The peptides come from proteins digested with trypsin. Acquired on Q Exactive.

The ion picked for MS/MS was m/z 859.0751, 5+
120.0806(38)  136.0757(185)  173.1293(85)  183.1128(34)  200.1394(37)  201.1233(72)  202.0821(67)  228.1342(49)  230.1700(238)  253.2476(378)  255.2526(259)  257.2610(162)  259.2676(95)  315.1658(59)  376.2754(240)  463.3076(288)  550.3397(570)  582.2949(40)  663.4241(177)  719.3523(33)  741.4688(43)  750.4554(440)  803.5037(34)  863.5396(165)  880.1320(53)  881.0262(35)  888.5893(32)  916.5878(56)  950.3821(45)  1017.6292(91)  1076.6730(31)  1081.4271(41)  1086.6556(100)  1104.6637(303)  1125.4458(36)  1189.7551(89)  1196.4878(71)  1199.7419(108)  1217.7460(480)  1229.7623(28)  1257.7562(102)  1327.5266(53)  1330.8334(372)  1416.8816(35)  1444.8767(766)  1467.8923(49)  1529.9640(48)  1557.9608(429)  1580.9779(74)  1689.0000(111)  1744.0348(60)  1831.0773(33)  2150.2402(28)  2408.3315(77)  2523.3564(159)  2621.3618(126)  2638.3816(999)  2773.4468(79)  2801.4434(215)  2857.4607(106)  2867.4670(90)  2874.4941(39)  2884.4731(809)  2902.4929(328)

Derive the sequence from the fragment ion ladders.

At charge 5+, a precursor m/z of 859.0751 gives a neutral mass of 4290.339 Da.

From a start of water plus a proton (19.018), the y ions read from the C-terminal end:
y1 376.2754: +357.2576 = K(+229.16)
y2 463.3076: +87.0322 = S
y3 550.3397: +87.0321 = S
y4 663.4241: +113.0844 = L/I
y5 750.4554: +87.0313 = S
y6 863.5396: +113.0842 = L/I
From the last y ion to the intact peptide (MH+): 3427.81 = residues not identified by this step

Reading from the N-terminal end, the b series starts at a proton (1.007):
b(n) 803.5037: +802.4964 = residues not identified by this step
b(n) 916.5878: +113.0841 = L/I
b(n) 1017.6292: +101.0414 = T
b(n) 1104.6637: +87.0345 = S
b(n) 1217.7460: +113.0823 = L/I
b(n) 1330.8334: +113.0874 = L/I
b(n) 1444.8767: +114.0433 = N
b(n) 1557.9608: +113.0841 = L/I
b(n) 1689.0000: +131.0392 = M
b(n) 1831.0773: +142.0773 = perhaps A + A
b(n) 2150.2402: +319.1629 = a mass that would fit R + Y
b(n) 2408.3315: +258.0913 = perhaps E + E
b(n) 2523.3564: +115.0249 = D
b(n) 2638.3816: +115.0252 = D
b(n) 2801.4434: +163.0618 = Y
b(n) 2902.4929: +101.0495 = T

Joining the ladders at b 2902.4929 and y 863.5396: 526.32 = residues not identified by this step

Result: <gap 802.4964>LTSLLNLM<gap 142.0773><gap 319.1629><gap 258.0913>DDYT<gap 526.32>LSLSSK(tmt), incomplete where a mass is shown. Leu and Ile weigh the same, so both are written L.

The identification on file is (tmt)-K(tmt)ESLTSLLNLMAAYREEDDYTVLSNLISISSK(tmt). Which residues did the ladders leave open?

(tmt)-K(tmt)ES accounts for the 802.4964 gap (calc. 802.495).
AA accounts for the 142.0773 gap (calc. 142.074).
YR accounts for the 319.1629 gap (calc. 319.164).
EE accounts for the 258.0913 gap (calc. 258.085).
VLSNL accounts for the 526.32 gap (calc. 526.311).
Calculated mass 4290.328 Da; observed 4290.339 Da.

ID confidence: 99%
Annotation: 136.0757 -> Y immonium, 173.1293 -> int. SL-CO, 183.1128 -> int. SL-H2O, 200.1394 -> int. LN-CO, 201.1233 -> int. SL, 202.0821 -> int. SN, 228.1342 -> int. LN, 230.1700 -> cleaved tag, 315.1658 -> int. LSN, 376.2754 -> y1+, 463.3076 -> y2+, 550.3397 -> y3+, 663.4241 -> y4+, 750.4554 -> y5+, 803.5037 -> b3+, 863.5396 -> y6+, 880.1320 -> b19+++, 888.5893 -> a4+, 916.5878 -> b4+, 1017.6292 -> b5+, 1076.6730 -> a6+, 1086.6556 -> b6-H2O+, 1104.6637 -> b6+, 1189.7551 -> a7+, 1199.7419 -> b7-H2O+, 1217.7460 -> b7+, 1330.8334 -> b8+, 1416.8816 -> a9+, 1444.8767 -> b9+, 1529.9640 -> a10+, 1557.9608 -> b10+, 1689.0000 -> b11+, 1831.0773 -> b13+, 2150.2402 -> b15+, 2408.3315 -> b17+, 2523.3564 -> b18+, 2621.3618 -> b19-NH3+, 2638.3816 -> b19+, 2773.4468 -> a20+, 2801.4434 -> b20+, 2874.4941 -> a21+, 2884.4731 -> b21-H2O+, 2902.4929 -> b21+